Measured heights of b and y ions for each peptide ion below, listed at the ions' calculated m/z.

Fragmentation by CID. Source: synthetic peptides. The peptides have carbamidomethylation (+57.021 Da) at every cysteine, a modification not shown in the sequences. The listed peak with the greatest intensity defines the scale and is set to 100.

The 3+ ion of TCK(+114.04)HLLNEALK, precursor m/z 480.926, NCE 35
147.11 6 y1
230.64 2 y4++
260.20 5 y2
262.09 16 b2
287.66 4 y5++
321.14 15 b4++
331.23 10 y3
344.21 4 y6++
377.69 21 b5++
400.75 22 y7++
434.23 22 b6++
460.28 22 y4
469.28 96 y8++
491.25 3 b7++
504.22 3 b3
555.77 12 b8++
574.32 35 y5
590.35 100 y9++
591.29 31 b9++
641.28 13 b4
647.83 18 b10++
670.36 25 y10++
687.40 28 y6
754.37 1 b5
800.49 9 y7
867.45 1 b6
937.55 3 y8

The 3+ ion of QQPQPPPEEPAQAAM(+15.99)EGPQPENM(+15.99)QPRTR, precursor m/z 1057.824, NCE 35
482.24 4 b4
572.78 9 y9++
713.85 11 y12++
922.92 2 y16++
1031.48 87 b9
1047.50 6 y8
1071.00 11 y19++
1135.52 4 y20++
1248.57 9 y22++
1297.09 28 y23++
1426.69 11 y12
1458.17 100 y26++

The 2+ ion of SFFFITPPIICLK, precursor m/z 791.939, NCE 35
382.18 8 b3
420.23 4 y3
529.24 17 b4
533.31 6 y4
642.33 31 b5
646.40 1 y5
674.89 11 y11++
743.38 54 b6
748.42 1 y12++
840.50 100 y7
941.55 82 y8
1050.57 8 b9
1054.63 21 y9
1163.65 6 b10
1201.70 9 y10
1436.76 2 b12

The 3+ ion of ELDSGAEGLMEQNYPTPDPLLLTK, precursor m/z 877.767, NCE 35
358.16 3 b3
361.24 2 y3
445.19 5 b4
448.78 6 y8++
474.33 5 y4
499.30 3 y9++
547.83 25 y10++
573.25 9 b6
629.36 11 y11++
684.47 25 y6
686.38 8 y12++
702.29 11 b7
750.41 8 y13++
759.32 11 b8
799.49 8 y7
814.93 17 y14++
896.55 22 y8
936.99 2 y16++
965.50 50 y17++
997.59 8 y9
1003.44 12 b10
1030.02 44 y18++
1065.54 9 y19++
1094.05 14 y20++
1094.65 100 y10
1132.48 9 b11
1137.57 17 y21++
1195.08 12 y22++
1251.63 5 y23++
1260.54 5 b12
1371.75 2 y12
1374.58 14 b13
1537.65 12 b14
1735.75 3 b16

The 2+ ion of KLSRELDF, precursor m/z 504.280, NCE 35
166.09 3 y1
242.19 3 b2
243.16 3 b4++
281.11 5 y2
364.23 6 b6++
394.20 2 y3
421.74 100 b7++
440.23 3 y7++
485.32 8 b4
523.24 1 y4
614.36 4 b5
679.34 2 y5
727.45 8 b6
766.37 36 y6
842.47 6 b7
879.46 42 y7

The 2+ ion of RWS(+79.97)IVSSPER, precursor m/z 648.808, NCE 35
304.16 1 y2
343.19 62 b2
361.67 2 b5++
394.22 11 y7++
401.21 46 y3
405.19 2 b6++
488.25 55 y4
497.23 4 b8++
510.19 3 b3
561.75 2 b9++
570.76 9 y9++
575.28 83 y5
623.27 7 b4
674.35 69 y6
722.34 51 b5
787.43 100 y7
809.37 6 b6
896.40 6 b7
954.43 47 y8
1122.50 24 b9
1140.51 6 y9

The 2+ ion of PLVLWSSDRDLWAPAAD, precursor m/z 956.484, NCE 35
310.21 3 b3
373.17 74 y4
423.30 3 b4
444.21 47 y5
609.38 5 b5
630.29 12 y6
641.84 3 b11++
652.30 1 y12++
696.41 4 b6
734.88 4 b12++
743.37 4 y7
745.34 3 y13++
770.40 23 b13++
783.44 7 b7
801.88 3 y14++
818.93 15 b14++
851.42 4 y15++
854.45 41 b15++
858.40 5 y8
889.96 69 b16++
898.47 12 b8
907.96 5 y16++
1014.50 9 y9
1054.57 7 b9
1129.53 7 y10
1169.59 7 b10
1216.56 11 y11
1282.68 19 b11
1303.59 15 y12
1468.76 45 b12
1489.67 7 y13
1539.80 100 b13
1602.75 4 y14